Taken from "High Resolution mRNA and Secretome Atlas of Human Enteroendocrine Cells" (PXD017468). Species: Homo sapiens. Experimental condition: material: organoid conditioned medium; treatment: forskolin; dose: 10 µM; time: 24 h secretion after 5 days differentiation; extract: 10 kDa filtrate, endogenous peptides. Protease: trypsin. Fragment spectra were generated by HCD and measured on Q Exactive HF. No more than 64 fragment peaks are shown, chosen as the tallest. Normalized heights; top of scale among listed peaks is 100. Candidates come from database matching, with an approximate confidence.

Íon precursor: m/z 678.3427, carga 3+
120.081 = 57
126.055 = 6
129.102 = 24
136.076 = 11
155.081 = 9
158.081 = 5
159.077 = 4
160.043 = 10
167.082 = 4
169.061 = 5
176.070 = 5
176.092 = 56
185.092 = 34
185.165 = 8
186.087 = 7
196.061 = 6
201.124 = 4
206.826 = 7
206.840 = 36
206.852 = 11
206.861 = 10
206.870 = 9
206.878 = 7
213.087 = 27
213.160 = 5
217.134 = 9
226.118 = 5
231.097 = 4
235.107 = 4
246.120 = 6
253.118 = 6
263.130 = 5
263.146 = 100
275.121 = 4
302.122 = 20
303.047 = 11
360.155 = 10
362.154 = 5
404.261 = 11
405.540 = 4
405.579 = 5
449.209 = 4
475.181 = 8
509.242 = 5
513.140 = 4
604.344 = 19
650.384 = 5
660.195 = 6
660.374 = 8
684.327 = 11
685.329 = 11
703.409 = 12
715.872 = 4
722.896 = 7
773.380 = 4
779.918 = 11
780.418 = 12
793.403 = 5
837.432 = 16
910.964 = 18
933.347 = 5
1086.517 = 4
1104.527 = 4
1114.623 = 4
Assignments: 404.261 is y3, 604.344 is y5, 703.409 is y6, 1114.623 is y10, 722.896 is y13^2, 779.918 is y14^2, 837.432 is y15^2, 910.964 is y16^2, 213.087 is b2, 360.155 is b3, 475.181 is b4, 129.102 is y1-H2O, 185.092 is a2, 120.081 is imm F, 780.418 is y14^2+i
Proposed peptide: DPFDNSSRPSQVVAETRK [fairly confident, 90%]
PTMs: none | Chemical formula: C85H137N27O31 | Precursor neutral mass: 2032.006 Da | Termini: one end was not made by the enzyme | Residues whose order the peaks leave open: D1-P2, S6-R8, P9-V12, A14-E15, T16-K18